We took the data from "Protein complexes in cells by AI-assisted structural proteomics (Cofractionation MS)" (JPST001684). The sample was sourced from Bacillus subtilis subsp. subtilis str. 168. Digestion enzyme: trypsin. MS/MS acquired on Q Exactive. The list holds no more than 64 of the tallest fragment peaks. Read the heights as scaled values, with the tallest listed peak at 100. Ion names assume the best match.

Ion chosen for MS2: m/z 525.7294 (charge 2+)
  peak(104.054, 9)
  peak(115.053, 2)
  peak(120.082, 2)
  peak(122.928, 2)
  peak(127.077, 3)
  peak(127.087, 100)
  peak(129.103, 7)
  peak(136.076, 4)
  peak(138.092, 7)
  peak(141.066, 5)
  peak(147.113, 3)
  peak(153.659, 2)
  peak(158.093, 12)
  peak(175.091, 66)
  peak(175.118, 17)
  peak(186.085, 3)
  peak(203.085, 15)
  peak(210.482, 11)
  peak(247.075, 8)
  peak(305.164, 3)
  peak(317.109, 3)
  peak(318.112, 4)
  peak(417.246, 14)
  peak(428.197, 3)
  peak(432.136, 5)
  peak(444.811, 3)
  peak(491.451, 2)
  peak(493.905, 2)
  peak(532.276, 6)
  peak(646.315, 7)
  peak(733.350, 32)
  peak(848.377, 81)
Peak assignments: y1 at 175.12, y3 at 417.25, y4 at 532.28, y5 at 646.32, y6 at 733.35, y7 at 848.38, b2 at 203.09, b3 at 318.11, y1-17 at 158.09, a2 at 175.09, int(MD) at 247.08, int(DSN) at 317.11, int(DSND) at 432.14, M immonium at 104.05
Peptide: AMDSNDLER, 0.99
PTMs: none
Formula: C40H67N13O18S
Calculated monoisotopic mass: 1049.4448 Da
Share of listed intensity explained: 63%
Bond coverage: 6 of 8
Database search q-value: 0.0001
Source protein: Large ribosomal subunit assembly factor BipA (bipA, O07631)
Protein's organism: Bacillus subtilis
Observed mass: 1049.444 Da
Residues whose order the peaks leave open: A1-M2, L7-E8